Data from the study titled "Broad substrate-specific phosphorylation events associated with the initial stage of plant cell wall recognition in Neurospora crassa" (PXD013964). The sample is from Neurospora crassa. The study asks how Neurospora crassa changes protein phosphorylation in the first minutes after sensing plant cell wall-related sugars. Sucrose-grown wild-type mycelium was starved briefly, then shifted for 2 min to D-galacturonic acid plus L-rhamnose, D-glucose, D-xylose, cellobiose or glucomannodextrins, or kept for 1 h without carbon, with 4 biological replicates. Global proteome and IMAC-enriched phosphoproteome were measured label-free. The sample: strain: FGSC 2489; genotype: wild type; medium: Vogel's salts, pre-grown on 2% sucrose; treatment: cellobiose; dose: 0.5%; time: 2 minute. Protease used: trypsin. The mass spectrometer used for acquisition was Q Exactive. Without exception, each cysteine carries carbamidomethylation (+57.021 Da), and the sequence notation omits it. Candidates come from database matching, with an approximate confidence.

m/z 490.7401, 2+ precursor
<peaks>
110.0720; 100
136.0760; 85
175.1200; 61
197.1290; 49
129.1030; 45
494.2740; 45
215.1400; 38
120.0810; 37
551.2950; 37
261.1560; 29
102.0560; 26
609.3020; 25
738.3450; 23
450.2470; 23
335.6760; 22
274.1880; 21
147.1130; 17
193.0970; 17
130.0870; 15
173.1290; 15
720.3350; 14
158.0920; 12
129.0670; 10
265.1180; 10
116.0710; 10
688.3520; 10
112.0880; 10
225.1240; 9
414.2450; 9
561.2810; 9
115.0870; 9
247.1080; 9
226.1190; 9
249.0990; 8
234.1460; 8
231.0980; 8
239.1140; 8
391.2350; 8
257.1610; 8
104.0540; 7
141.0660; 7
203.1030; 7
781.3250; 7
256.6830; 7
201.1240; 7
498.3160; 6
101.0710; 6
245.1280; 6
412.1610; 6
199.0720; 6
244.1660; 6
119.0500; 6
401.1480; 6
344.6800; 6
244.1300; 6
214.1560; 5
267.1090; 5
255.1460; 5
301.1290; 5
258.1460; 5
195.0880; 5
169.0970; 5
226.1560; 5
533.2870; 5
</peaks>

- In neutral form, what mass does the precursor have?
  The expression (m/z − 1.00728) × 2 evaluates to 979.466 Da.

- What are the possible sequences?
  ELEDGYVR 99%

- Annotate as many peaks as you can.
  [(175.12, "y1"), (274.19, "y2"), (494.27, "y4"), (609.30, "y5"), (738.35, "y6"), (158.09, "y1-NH3"), (257.16, "y2-NH3"), (720.34, "y6-H2O"), (225.12, "b2-H2O"), (102.06, "a1"), (215.14, "a2"), (112.09, "Imm-R-NH3"), (136.08, "Imm-Y")]

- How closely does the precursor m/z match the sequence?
  The theoretical m/z is 490.7378, which gives an error of +4.7 ppm.